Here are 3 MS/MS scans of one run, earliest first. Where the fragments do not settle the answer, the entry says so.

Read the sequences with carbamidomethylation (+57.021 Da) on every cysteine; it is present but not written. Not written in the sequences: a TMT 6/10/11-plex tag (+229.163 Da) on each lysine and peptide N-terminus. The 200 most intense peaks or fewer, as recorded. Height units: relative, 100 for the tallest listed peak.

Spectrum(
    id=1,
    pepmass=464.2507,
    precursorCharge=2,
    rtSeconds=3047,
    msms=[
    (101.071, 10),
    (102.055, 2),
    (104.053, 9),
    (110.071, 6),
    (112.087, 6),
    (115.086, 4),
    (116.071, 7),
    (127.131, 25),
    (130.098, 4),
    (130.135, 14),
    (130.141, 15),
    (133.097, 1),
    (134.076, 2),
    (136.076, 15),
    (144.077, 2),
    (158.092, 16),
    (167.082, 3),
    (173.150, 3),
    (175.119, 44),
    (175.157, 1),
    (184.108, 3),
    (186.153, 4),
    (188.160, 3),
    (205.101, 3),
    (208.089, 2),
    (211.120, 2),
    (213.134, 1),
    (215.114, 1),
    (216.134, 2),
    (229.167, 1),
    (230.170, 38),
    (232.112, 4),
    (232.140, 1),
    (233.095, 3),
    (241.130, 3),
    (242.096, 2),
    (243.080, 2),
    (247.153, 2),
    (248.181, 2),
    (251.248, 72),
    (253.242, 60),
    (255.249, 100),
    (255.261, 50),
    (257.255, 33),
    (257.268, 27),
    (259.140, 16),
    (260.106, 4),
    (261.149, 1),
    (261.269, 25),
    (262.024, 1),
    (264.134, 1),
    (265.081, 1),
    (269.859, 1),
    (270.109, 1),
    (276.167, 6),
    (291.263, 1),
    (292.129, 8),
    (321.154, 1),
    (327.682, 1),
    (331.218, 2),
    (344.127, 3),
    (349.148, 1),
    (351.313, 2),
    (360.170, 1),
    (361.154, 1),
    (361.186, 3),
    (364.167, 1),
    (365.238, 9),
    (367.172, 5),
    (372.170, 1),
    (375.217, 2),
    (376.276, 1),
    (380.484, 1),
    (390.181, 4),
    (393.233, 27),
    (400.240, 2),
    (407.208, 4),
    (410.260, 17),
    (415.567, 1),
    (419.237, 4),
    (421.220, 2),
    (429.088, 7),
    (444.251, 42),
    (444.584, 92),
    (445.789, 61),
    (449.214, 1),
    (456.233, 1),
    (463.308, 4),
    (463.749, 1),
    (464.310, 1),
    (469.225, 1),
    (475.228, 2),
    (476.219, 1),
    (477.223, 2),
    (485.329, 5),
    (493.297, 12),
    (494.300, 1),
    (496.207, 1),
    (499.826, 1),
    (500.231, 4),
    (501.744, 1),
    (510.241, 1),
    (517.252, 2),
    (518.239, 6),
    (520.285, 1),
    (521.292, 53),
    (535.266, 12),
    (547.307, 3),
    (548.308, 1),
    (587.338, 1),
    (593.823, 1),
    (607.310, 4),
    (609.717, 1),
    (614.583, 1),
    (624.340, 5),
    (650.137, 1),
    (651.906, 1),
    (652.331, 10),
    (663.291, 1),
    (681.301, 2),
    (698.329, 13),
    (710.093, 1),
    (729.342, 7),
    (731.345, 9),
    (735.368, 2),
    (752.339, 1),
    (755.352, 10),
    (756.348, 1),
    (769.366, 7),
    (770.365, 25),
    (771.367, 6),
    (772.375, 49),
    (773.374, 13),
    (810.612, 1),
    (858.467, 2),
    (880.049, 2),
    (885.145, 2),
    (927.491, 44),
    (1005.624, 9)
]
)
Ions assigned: nothing assigned
Sequences that fit: no reliable match

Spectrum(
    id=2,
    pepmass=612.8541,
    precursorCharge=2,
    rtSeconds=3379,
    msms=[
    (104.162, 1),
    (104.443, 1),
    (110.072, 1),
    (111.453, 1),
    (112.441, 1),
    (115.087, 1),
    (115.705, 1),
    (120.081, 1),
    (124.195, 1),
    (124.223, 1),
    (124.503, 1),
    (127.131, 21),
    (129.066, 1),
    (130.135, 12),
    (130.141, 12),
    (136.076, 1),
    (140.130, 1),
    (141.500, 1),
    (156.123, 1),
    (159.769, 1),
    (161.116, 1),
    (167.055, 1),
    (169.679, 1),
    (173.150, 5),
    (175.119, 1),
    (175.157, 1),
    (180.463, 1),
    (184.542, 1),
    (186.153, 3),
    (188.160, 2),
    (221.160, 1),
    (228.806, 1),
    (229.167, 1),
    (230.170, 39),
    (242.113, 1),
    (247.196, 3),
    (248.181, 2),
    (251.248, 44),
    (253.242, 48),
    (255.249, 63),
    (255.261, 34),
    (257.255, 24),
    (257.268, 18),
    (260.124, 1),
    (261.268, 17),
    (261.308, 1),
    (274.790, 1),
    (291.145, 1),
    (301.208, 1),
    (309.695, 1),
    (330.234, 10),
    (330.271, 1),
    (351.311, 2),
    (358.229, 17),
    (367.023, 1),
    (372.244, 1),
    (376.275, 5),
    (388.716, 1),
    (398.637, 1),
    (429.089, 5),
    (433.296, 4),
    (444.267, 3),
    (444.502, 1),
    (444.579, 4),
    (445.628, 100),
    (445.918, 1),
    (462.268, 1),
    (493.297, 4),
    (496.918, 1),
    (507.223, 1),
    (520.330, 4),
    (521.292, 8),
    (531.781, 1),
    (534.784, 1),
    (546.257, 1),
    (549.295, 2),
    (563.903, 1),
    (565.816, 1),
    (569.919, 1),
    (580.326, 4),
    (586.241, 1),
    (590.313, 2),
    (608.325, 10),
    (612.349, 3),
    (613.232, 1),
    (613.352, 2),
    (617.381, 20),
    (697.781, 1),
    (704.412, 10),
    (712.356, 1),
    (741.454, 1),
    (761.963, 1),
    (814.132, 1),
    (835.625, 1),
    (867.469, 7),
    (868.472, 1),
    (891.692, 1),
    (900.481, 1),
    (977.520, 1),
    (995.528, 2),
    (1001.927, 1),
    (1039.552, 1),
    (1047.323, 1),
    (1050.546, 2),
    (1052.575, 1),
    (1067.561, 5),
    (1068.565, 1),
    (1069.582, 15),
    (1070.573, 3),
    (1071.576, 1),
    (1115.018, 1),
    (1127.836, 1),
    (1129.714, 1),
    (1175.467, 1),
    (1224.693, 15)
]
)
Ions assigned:
230.17,cleaved tag
127.13,reporter ion
617.38,y4
358.23,b1
1224.69,p
130.14,reporter ion
130.14,reporter ion
330.23,a1
608.33,b3
704.41,y5
521.29,b2
867.47,y6
376.28,y1
433.30,y2
580.33,a3
493.30,a2
520.33,y3
590.31,b3-H2O
136.08,immonium Y
868.47,y6 iso1
Sequences that fit:
1) QYSPSGK (probable, 90%)
Chemical formula: C49[13C]8H91N11[15N]2O16; Monoisotopic mass: 1223.6916 Da; Taxon: Cyprinodon variegatus

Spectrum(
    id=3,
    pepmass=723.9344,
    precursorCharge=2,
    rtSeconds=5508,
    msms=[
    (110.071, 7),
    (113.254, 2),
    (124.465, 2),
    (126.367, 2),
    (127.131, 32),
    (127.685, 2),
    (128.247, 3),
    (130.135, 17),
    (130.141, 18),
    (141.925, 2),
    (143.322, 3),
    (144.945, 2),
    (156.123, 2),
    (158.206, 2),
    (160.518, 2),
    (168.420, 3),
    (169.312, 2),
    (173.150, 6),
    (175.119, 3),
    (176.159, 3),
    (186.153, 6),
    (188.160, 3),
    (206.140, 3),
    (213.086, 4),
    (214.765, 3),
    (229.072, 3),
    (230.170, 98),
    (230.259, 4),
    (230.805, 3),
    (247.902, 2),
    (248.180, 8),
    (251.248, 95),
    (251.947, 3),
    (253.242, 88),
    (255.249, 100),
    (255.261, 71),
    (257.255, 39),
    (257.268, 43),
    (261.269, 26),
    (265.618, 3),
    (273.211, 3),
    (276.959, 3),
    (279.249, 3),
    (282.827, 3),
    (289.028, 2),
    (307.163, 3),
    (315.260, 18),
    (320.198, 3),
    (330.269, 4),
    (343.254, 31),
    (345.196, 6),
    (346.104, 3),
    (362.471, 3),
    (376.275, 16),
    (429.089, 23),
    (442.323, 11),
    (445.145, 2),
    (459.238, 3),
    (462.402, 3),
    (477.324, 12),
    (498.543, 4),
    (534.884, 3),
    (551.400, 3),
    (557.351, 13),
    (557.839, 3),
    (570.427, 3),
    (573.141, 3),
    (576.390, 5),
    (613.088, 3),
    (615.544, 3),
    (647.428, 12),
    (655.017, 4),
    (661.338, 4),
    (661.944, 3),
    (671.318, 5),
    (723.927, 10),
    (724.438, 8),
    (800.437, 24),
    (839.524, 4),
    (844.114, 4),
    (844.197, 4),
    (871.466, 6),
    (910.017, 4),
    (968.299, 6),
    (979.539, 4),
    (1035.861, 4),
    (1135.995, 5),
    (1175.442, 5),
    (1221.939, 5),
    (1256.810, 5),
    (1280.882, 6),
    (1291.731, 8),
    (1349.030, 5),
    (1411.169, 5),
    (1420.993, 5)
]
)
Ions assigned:
230.17,cleaved tag
127.13,reporter ion
343.25,b1
800.44,b5
130.14,reporter ion
315.26,a1
130.14,reporter ion
376.28,y1
557.35,b3
477.32,y2
647.43,y4
442.32,b2
723.93,p^2
871.47,b6
576.39,y3
Sequences that fit:
1) LVDQDAVTK (probable, 90%)
Chemical formula: C58[13C]8H113N13[15N]2O20; Monoisotopic mass: 1445.8495 Da; Taxon: Cyprinodon variegatus

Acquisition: The sample is from Cyprinodon variegatus. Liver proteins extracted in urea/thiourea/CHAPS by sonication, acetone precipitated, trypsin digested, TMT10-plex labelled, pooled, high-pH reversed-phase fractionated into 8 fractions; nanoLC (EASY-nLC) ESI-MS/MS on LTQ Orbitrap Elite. Enzyme: trypsin. Run on LTQ Orbitrap Elite.